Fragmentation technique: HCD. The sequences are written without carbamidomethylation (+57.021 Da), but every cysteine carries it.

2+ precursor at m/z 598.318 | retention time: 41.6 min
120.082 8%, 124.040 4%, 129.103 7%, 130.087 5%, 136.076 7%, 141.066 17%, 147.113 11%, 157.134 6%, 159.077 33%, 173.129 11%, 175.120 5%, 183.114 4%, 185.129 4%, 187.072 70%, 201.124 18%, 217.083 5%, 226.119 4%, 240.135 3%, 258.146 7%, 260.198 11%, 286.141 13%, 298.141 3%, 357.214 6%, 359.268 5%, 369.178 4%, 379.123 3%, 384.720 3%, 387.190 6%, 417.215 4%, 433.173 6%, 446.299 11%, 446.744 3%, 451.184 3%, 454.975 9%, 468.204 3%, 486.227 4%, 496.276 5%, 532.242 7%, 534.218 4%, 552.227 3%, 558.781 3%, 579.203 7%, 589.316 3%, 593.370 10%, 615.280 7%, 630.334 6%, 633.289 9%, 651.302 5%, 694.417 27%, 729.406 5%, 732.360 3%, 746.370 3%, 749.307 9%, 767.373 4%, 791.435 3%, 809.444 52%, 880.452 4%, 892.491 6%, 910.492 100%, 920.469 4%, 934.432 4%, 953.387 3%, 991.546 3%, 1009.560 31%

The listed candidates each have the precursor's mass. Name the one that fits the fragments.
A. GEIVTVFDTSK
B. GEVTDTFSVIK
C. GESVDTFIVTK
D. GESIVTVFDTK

Option B, GEVTDTFSVIK. Compare the matched b and y ions: 3 for A, 12 for B, 3 for C and 5 for D.

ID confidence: very high, 99%
Ions assigned: 120.082 imm F | 129.103 y1-H2O | 130.087 y1-NH3 | 147.113 y1 | 159.077 a2 | 173.129 int VT-CO | 183.114 int VT-H2O | 187.072 b2 | 201.124 int VT | 217.083 int TD | 258.146 a3 | 260.198 y2 | 286.141 b3 | 359.268 y3 | 369.178 b4-H2O | 387.190 b4 | 446.299 y4 | 446.744 y8-H2O++ | 451.184 int DTFS | 496.276 y9-H2O++ | 589.316 prec-H2O++ | 593.370 y5 | 694.417 y6 | 791.435 y7-H2O | 809.444 y7 | 910.492 y8 | 991.546 y9-H2O | 1009.560 y9